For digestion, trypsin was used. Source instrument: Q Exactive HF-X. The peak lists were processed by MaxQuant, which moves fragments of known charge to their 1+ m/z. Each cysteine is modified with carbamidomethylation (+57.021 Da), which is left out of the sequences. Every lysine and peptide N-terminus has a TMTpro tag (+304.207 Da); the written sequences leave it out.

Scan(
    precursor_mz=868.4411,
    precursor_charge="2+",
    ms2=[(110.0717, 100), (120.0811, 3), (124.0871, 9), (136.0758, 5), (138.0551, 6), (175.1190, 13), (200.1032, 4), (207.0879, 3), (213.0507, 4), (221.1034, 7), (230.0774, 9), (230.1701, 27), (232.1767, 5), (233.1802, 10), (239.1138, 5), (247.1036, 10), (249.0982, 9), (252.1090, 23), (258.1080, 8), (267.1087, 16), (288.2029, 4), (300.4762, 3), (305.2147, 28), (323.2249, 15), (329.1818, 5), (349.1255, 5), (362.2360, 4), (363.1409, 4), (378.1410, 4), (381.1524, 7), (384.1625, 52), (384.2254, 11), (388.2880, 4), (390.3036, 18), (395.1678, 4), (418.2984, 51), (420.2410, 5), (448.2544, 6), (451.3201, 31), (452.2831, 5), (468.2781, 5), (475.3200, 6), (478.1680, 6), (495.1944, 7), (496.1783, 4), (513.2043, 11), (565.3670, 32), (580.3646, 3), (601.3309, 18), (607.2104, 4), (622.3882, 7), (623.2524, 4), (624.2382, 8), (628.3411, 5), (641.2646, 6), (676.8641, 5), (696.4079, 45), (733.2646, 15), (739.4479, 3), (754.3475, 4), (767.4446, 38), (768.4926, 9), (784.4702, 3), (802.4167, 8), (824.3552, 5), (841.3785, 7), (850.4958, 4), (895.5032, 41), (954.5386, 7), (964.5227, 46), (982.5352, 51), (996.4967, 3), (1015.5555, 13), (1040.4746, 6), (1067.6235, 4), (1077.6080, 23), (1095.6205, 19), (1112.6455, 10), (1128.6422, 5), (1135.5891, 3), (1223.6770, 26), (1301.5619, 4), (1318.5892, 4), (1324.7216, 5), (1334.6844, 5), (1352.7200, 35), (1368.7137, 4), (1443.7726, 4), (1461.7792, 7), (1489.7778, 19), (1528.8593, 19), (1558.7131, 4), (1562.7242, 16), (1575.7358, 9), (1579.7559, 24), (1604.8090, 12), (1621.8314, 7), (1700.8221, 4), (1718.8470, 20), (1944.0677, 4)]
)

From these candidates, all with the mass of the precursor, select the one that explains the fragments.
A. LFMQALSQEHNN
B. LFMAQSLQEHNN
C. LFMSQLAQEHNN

Answer: B
Looking at matched b and y ions, we get 16 for A, 19 for B and 14 for C.

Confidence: 99%
Peak identities:
- y2 +NN, 247.1036
- y3 +H, 384.1625
- y4 +E, 513.2043
- y5 +Q, 641.2646
- y6 +L, 754.3475
- y7 +S, 841.3785
- y9 +AQ, 1040.4746
- y11 +FM, 1318.5892
- b1 +L, 418.2984
- b2 +F, 565.3670
- b3 +M, 696.4079
- b4 +A, 767.4446
- b5 +Q, 895.5032
- b6 +S, 982.5352
- b7 +L, 1095.6205
- b8 +Q, 1223.6770
- b9 +E, 1352.7200
- b10 +H, 1489.7778
- b11(2+) +N, 802.4167
- y2-NH3, 230.0774
- y4-H2O, 495.1944
- y4-NH3, 496.1783
- y5-H2O, 623.2524
- y5-NH3, 624.2382
- y7-NH3, 824.3552
- y11-NH3, 1301.5619
- b6-H2O, 964.5227
- b7-H2O, 1077.6080
- a1, 390.3036
- a4, 739.4479
- a6, 954.5386
- a7, 1067.6235
- a9, 1324.7216
- a10, 1461.7792
- int AQ, 200.1032
- int EH-CO, 239.1138
- int EH-H2O, 249.0982
- int HN, 252.1090
- int QE, 258.1080
- int EH, 267.1087
- int QSL, 329.1818
- int EHN-H2O, 363.1409
- int EHN, 381.1524
- int QEH, 395.1678
- imm. H, 110.0717
- imm. F, 120.0811
- whole tag, 305.2147